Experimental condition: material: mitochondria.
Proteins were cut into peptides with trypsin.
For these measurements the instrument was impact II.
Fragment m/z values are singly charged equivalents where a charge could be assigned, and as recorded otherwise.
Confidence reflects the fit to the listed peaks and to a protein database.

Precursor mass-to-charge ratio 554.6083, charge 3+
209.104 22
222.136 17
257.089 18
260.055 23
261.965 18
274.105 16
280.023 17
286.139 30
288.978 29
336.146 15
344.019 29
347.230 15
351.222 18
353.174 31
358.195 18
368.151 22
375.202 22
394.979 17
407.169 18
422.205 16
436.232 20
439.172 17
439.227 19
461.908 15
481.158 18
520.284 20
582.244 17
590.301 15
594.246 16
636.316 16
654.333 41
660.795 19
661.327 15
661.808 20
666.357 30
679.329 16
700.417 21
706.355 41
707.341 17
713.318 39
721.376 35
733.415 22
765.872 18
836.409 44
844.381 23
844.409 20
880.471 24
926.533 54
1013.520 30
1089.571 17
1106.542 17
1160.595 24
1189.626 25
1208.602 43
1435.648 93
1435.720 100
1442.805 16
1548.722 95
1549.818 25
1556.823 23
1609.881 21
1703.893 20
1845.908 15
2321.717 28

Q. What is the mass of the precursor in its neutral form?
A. The expression (m/z − 1.00728) × 3 evaluates to 1660.803 Da.

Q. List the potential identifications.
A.
1. ILDC[Carbamidomethyl]FGIHADTFPR (99%)

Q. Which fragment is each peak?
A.
422.205: y7++
520.284: y4
706.355: y6
765.872: y13-H2O++
1013.520: y9
1160.595: y10
1435.648: y12
1548.722: y13

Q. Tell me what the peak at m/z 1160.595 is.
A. The peak at m/z 1160.595 belongs to y10, i.e. the last 10 residues (FGIHADTFPR), charge 1+.

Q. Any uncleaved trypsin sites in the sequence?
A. There are none.